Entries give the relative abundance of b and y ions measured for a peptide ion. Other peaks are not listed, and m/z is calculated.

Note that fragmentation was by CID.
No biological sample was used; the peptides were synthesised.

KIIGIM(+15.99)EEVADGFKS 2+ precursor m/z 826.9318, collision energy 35
355.270 156 b3
381.213 94 y3
412.292 31 b4
438.235 593 y4
465.752 31 b8 2+
525.376 312 b5
553.262 219 y5
608.318 281 b11 2+
621.290 62 y11 2+
624.299 375 y6
672.411 94 b6
706.342 343 y13 2+
710.363 62 b13 2+
723.367 281 y7
762.884 156 y14 2+
774.411 656 b14 2+
801.454 156 b7
852.410 156 y8
930.496 187 b8
981.452 125 y9
1029.565 375 b9
1100.602 312 b10
1128.488 531 y10
1215.629 999 b11
1241.572 94 y11
1272.650 187 b12
1298.593 656 y12
1411.677 437 y13
1419.719 812 b13
1524.761 156 y14

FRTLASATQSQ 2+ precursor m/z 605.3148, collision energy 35
234.108 340 y2
304.177 93 b2
362.167 144 y3
405.224 31 b3
424.735 62 b8 2+
463.215 371 y4
488.764 93 b9 2+
518.309 309 b4
532.280 319 b10 2+
534.252 268 y5
589.346 773 b5
621.284 371 y6
676.378 278 b6
692.321 144 y7
747.415 690 b7
805.405 51 y8
848.462 463 b8
906.453 124 y9
976.521 999 b9
1063.553 587 b10

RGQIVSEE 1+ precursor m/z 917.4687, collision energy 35
342.188 10 b3
455.272 20 b4
463.203 10 y4
554.341 80 b5
641.373 120 b6
704.346 40 y6
761.368 20 y7
770.416 999 b7

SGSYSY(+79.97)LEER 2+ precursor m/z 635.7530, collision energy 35
232.093 60 b3
304.162 180 y2
395.156 50 b4
433.204 180 y3
438.679 20 y6 2+
482.188 50 b5
520.210 559 y7 2+
546.288 340 y4
563.726 340 y8 2+
592.237 60 y9 2+
725.218 50 b6
789.318 450 y5
838.302 70 b7
876.350 999 y6
967.344 130 b8
1039.413 260 y7
1096.387 80 b9
1126.445 30 y8

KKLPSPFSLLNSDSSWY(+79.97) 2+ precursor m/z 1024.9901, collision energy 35
370.281 180 b3
448.127 370 y2
467.334 30 b4
499.805 30 b9 2+
535.159 130 y3
554.366 90 b5
613.369 50 b11 2+
622.191 180 y4
714.398 60 b13 2+
737.218 90 y5
757.914 110 b14 2+
798.487 559 b7
801.430 80 b15 2+
824.250 210 y6
885.519 579 b8
894.470 999 b16 2+
938.293 400 y7
960.943 150 y16 2+
998.603 430 b9
1051.377 80 y8
1111.687 749 b10
1164.461 20 y9
1225.730 230 b11
1251.493 60 y10
1312.762 110 b12
1427.789 739 b13
1495.614 260 y12
1514.821 200 b14
1582.646 30 y13
1601.853 230 b15
1679.699 170 y14
1792.783 60 y15
1920.878 30 y16